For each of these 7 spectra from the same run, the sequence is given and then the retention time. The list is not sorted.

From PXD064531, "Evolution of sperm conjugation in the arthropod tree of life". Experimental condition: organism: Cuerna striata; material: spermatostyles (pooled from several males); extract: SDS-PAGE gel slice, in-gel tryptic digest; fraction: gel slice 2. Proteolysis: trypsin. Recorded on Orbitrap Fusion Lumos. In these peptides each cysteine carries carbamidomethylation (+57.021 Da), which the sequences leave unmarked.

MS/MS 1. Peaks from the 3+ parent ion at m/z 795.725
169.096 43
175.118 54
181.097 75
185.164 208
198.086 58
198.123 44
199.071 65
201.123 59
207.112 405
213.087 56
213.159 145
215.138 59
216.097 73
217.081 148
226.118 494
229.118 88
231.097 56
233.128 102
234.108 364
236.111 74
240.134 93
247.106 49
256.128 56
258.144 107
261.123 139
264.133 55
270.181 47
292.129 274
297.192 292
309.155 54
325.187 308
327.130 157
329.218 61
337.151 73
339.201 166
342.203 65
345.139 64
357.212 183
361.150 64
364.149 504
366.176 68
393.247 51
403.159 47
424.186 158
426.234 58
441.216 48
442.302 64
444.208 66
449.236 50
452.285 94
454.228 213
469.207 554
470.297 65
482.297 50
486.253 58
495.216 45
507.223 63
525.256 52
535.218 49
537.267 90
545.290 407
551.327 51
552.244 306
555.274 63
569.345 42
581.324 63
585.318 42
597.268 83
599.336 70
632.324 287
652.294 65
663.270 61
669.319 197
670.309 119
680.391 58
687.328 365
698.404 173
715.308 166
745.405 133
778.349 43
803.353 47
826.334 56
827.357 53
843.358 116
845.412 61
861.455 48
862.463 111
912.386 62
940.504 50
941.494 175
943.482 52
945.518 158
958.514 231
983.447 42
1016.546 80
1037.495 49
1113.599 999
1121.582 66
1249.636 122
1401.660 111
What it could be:
* LVGSIVEPYYQYQSAPGAVETN, high, 95%
Peak assignments: {"234.11": "y2", "687.33": "y7", "213.16": "b2", "270.18": "b3", "357.21": "b4", "470.30": "b5", "698.40": "b7", "958.51": "b9", "1121.58": "b10", "1249.64": "b11", "216.10": "y2-H2O", "217.08": "y2-NH3", "345.14": "y3-H2O", "444.21": "y4-H2O", "669.32": "y7-H2O", "670.31": "y7-NH3", "339.20": "b4-H2O", "452.29": "b5-H2O", "680.39": "b7-H2O", "940.50": "b9-H2O", "185.16": "a2", "329.22": "a4", "442.30": "a5", "226.12": "internal APG", "240.13": "internal GSI-H2O", "256.13": "internal SAP", "258.14": "internal GSI", "325.19": "internal PGAV", "342.20": "internal IVE", "424.19": "internal PYY", "454.23": "internal PGAVE", "552.24": "internal PYYQ", "555.27": "internal PGAVET", "715.31": "internal PYYQY"}
Recorded at 95.0 min

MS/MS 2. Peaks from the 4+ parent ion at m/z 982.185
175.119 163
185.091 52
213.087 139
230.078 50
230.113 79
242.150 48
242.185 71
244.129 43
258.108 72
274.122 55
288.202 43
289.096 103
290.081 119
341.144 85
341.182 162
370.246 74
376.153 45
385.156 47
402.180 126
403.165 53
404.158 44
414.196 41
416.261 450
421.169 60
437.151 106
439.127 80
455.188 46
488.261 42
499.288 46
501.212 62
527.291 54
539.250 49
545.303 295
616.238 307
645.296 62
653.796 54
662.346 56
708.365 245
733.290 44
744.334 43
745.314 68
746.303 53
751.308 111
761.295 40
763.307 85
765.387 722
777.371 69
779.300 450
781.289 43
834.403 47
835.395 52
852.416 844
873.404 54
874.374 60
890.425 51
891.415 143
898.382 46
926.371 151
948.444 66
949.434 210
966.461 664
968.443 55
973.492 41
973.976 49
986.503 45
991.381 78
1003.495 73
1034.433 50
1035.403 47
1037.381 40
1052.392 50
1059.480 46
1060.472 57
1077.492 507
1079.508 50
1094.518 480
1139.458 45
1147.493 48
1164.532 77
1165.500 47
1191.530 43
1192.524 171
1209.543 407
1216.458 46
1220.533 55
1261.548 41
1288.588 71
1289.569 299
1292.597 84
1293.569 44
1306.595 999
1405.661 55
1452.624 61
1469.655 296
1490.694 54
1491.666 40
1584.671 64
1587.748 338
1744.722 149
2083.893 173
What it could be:
* LKQEYN(deam)NLCQLCEFPDKCDYPDQNSGYEGALR, high, 85%
* LKQEYNN(deam)LCQLCEFPDKCDYPDQNSGYEGALR, very low, 15%
Positional isomers that this scan does not fully resolve.
Peak assignments, assuming the first: {"175.12": "y1", "288.20": "y2", "416.26": "y4", "545.30": "y5", "708.37": "y6", "765.39": "y7", "852.42": "y8", "966.46": "y9", "1094.52": "y10", "1209.54": "y11", "1306.60": "y12", "653.80": "y12++", "1469.66": "y13", "1584.67": "y14", "1744.72": "y15", "242.19": "b2", "370.25": "b3", "499.29": "b4", "662.35": "b5", "777.37": "b6", "891.42": "b7", "1164.53": "b9", "1292.60": "b10", "1405.66": "b11", "527.29": "y5-H2O", "834.40": "y8-H2O", "835.40": "y8-NH3", "948.44": "y9-H2O", "949.43": "y9-NH3", "1077.49": "y10-NH3", "539.25": "y10-NH3++", "1191.53": "y11-H2O", "1192.52": "y11-NH3", "1288.59": "y12-H2O", "1289.57": "y12-NH3", "645.30": "y12-NH3++", "1452.62": "y13-NH3", "1034.43": "y18-NH3++", "873.40": "b7-H2O", "986.50": "b8-H2O", "1147.49": "b9-NH3", "185.09": "internal PD-CO", "213.09": "internal PD", "230.08": "internal N(deam)N", "230.11": "internal QE-CO", "242.15": "internal QL", "244.13": "internal DK", "258.11": "internal QE", "274.12": "internal LC", "289.10": "internal CQ", "290.08": "internal CE", "341.14": "internal PDQ", "341.18": "internal PDK", "402.18": "internal LCQ", "403.17": "internal LCE", "404.16": "internal DKC", "421.17": "internal QEY", "439.13": "internal CDY", "455.19": "internal PDQN", "501.21": "internal PDKC", "616.24": "internal PDKCD", "779.30": "internal PDKCDY"}
Recorded at 79.2 min

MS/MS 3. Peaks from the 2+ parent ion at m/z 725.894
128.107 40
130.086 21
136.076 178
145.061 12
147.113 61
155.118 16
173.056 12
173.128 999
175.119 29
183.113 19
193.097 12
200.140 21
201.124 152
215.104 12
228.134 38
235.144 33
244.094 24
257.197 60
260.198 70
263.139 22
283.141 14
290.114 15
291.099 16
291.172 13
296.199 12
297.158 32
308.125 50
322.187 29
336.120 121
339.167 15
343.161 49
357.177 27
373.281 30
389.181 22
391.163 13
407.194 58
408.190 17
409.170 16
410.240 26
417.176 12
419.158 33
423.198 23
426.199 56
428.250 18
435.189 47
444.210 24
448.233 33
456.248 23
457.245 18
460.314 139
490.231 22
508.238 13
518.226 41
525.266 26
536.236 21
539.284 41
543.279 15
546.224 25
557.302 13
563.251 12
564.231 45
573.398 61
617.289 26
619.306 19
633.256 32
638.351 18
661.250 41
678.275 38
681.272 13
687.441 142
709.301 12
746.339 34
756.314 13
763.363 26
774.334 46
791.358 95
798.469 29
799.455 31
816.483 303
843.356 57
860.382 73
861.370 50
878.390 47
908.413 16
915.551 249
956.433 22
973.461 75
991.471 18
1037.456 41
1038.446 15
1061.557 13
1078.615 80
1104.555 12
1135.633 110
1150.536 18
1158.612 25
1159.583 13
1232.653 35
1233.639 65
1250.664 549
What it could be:
* TVN(deam)GYVENLSIIK, very high, 99%
Peak assignments: {"147.11": "y1", "260.20": "y2", "373.28": "y3", "460.31": "y4", "573.40": "y5", "687.44": "y6", "816.48": "y7", "915.55": "y8", "1078.62": "y9", "1135.63": "y10", "1250.66": "y11", "201.12": "b2", "536.24": "b5", "878.39": "b8", "991.47": "b9", "130.09": "y1-NH3", "798.47": "y7-H2O", "799.46": "y7-NH3", "1232.65": "y11-H2O", "1233.64": "y11-NH3", "183.11": "b2-H2O", "518.23": "b5-H2O", "617.29": "b6-H2O", "746.34": "b7-H2O", "860.38": "b8-H2O", "861.37": "b8-NH3", "973.46": "b9-H2O", "173.13": "a2", "508.24": "a5", "145.06": "internal N(deam)G-CO", "173.06": "internal N(deam)G", "200.14": "internal NL-CO", "215.10": "internal VN(deam)", "228.13": "internal NL", "235.14": "internal YV-CO", "244.09": "internal EN", "263.14": "internal YV", "336.12": "internal N(deam)GY", "339.17": "internal ENL-H2O", "343.16": "internal VEN", "357.18": "internal ENL", "428.25": "internal NLSI", "435.19": "internal VN(deam)GY", "444.21": "internal ENLS", "456.25": "internal VENL", "136.08": "imm. Y"}
Recorded at 82.6 min

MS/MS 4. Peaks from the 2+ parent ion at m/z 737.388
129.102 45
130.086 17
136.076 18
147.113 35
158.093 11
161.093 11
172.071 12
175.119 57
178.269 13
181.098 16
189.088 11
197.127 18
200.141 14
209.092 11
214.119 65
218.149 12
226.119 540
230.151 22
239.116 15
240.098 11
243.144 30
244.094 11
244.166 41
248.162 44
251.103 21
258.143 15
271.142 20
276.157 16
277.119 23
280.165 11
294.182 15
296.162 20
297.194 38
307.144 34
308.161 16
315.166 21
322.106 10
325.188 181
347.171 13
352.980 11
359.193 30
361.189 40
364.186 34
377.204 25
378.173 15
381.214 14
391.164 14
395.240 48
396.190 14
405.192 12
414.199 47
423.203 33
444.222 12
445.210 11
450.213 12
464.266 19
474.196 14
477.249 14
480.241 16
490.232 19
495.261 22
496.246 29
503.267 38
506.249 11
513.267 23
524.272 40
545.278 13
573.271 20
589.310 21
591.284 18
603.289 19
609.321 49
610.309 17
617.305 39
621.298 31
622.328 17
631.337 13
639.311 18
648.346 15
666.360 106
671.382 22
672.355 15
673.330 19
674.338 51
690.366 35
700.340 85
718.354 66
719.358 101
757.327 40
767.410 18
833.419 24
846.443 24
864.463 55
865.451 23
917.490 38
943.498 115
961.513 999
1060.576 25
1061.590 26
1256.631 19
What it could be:
* STPQVPPTPSHTPK, very high, 99%
Peak assignments: {"147.11": "y1", "244.17": "y2", "666.36": "y6", "767.41": "y7", "864.46": "y8", "961.51": "y9", "1060.58": "y10", "189.09": "b2", "414.20": "b4", "513.27": "b5", "129.10": "y1-H2O", "130.09": "y1-NH3", "464.27": "y4-H2O", "648.35": "y6-H2O", "846.44": "y8-H2O", "943.50": "y9-H2O", "396.19": "b4-H2O", "495.26": "b5-H2O", "496.25": "b5-NH3", "161.09": "a2", "258.14": "a3", "294.18": "internal VPP", "296.16": "internal PPT", "325.19": "internal PQV", "423.20": "internal TPSH", "617.31": "internal PPTPSH", "621.30": "internal PTPSHT"}
Recorded at 38.5 min

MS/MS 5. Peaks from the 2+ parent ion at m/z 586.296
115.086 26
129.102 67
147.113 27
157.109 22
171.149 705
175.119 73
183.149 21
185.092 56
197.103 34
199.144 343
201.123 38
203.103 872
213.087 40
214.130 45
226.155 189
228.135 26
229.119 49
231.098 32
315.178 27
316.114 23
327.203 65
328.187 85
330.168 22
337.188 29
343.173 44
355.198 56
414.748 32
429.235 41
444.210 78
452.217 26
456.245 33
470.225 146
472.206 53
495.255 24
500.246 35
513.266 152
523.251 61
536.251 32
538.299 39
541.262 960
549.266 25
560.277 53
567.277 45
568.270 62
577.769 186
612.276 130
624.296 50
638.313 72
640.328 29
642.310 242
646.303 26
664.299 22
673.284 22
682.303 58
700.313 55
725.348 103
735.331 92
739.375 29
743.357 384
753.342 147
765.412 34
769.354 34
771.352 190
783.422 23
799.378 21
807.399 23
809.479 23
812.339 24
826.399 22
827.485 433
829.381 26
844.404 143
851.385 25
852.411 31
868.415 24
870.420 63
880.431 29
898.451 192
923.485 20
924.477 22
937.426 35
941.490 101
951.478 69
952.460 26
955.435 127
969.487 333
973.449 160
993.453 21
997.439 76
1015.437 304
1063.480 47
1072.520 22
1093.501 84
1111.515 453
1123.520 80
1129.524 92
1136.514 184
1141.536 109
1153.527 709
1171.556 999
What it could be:
* VVETPKEDAPS, very high, 99%
Peak assignments: {"203.10": "y2", "646.30": "y6", "743.36": "y7", "844.40": "y8", "973.45": "y9", "1072.52": "y10", "199.14": "b2", "328.19": "b3", "429.24": "b4", "783.42": "b7", "898.45": "b8", "969.49": "b9", "185.09": "y2-H2O", "725.35": "y7-H2O", "826.40": "y8-H2O", "955.44": "y9-H2O", "765.41": "b7-H2O", "951.48": "b9-H2O", "952.46": "b9-NH3", "171.15": "a2", "941.49": "a9", "316.11": "internal EDA", "327.20": "internal TPK", "330.17": "internal VET", "337.19": "internal PKE-H2O", "355.20": "internal PKE", "444.21": "internal KEDA", "456.25": "internal ETPK", "470.23": "internal PKED", "541.26": "internal PKEDA", "638.31": "internal PKEDAP"}
Recorded at 36.3 min

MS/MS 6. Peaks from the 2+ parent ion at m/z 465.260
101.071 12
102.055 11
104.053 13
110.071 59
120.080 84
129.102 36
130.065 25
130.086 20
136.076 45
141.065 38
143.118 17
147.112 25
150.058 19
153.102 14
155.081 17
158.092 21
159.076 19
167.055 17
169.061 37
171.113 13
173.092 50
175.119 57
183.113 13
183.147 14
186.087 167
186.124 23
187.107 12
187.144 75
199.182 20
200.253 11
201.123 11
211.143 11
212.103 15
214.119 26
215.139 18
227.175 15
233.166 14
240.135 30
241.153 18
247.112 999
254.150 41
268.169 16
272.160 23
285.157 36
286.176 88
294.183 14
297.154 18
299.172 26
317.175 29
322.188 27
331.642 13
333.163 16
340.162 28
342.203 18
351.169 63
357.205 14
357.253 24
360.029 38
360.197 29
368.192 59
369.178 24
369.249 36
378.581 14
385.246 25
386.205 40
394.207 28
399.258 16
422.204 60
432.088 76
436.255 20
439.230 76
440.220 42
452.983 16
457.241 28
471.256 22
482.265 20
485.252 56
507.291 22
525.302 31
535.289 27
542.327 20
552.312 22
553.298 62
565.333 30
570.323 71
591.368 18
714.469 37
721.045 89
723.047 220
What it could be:
* ANVTALLPM, very high, 99%
Peak assignments: {"150.06": "y1", "247.11": "y2", "360.20": "y3", "186.09": "b2", "285.16": "b3", "386.21": "b4", "457.24": "b5", "570.32": "b6", "169.06": "b2-NH3", "368.19": "b4-H2O", "369.18": "b4-NH3", "439.23": "b5-H2O", "440.22": "b5-NH3", "552.31": "b6-H2O", "553.30": "b6-NH3", "158.09": "a2", "542.33": "a6", "155.08": "internal TA-H2O", "173.09": "internal TA", "183.11": "internal VT-H2O", "186.12": "internal NV-CO", "199.18": "internal LL-CO", "201.12": "internal VT", "211.14": "internal LP", "214.12": "internal NV", "227.18": "internal LL", "254.15": "internal VTA-H2O", "268.17": "internal TAL-H2O", "272.16": "internal VTA", "286.18": "internal TAL", "385.25": "internal VTAL", "104.05": "imm. M"}
Recorded at 98.6 min

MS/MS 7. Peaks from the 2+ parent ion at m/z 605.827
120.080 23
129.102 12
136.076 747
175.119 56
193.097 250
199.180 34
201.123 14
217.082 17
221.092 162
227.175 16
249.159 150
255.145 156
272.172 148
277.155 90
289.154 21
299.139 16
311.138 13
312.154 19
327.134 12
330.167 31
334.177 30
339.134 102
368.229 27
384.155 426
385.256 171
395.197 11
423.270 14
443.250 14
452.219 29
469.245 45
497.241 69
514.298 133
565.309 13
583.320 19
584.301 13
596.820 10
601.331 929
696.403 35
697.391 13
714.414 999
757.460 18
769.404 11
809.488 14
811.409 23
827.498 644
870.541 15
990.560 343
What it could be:
* GYYLISELPR, very high, 99%
Peak assignments: {"175.12": "y1", "272.17": "y2", "385.26": "y3", "514.30": "y4", "601.33": "y5", "714.41": "y6", "827.50": "y7", "990.56": "y8", "221.09": "b2", "384.16": "b3", "497.24": "b4", "255.15": "y2-NH3", "368.23": "y3-NH3", "583.32": "y5-H2O", "584.30": "y5-NH3", "696.40": "y6-H2O", "697.39": "y6-NH3", "809.49": "y7-H2O", "193.10": "a2", "469.25": "a4", "596.82": "precursor-H2O++", "199.18": "internal LI-CO", "201.12": "internal IS", "217.08": "internal SE", "227.18": "internal LI", "249.16": "internal YL-CO", "277.16": "internal YL", "299.14": "internal YY-CO", "312.15": "internal ISE-H2O", "327.13": "internal YY", "330.17": "internal ISE", "443.25": "internal LISE", "136.08": "imm. Y"}
Recorded at 84.2 min